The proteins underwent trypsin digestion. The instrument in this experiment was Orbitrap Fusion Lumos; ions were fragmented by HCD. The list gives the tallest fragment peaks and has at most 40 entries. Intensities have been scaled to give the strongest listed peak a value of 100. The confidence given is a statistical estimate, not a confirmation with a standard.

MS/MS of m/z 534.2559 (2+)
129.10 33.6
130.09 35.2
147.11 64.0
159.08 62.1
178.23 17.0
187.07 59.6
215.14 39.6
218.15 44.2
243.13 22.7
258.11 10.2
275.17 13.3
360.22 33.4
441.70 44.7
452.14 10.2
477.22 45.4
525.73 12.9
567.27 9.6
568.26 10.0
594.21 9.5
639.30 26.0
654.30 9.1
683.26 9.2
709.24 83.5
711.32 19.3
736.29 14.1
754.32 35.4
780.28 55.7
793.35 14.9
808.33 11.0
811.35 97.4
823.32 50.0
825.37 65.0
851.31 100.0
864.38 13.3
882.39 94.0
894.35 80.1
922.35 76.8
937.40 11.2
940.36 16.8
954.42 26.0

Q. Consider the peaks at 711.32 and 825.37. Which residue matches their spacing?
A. Observed difference: 114.05. Matching residue: asparagine (N). Residue mass: 114.04.

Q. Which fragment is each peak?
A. {"y1": 147.11, "y2": 218.15, "y3": 275.17, "y5": 567.27, "y6": 654.30, "y7": 711.32, "y8": 825.37, "y9": 954.42, "b2": 243.13, "y1-H2O": 129.10, "y1-NH3": 130.09, "y8-NH3": 808.33, "y9-NH3": 937.40, "a2": 215.14, "p-NH3++": 525.73, "internal EGA": 258.11}

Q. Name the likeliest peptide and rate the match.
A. LENGSYEGAK
Probability: 99%

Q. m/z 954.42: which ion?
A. The m/z 954.42 peak is y9, meaning the last 9 residues (ENGSYEGAK), charge 1+.

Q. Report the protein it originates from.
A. Uncharacterized protein (I4F81_011448, A0ACC3CFC2, Pyropia yezoensis), residues 598 to 607.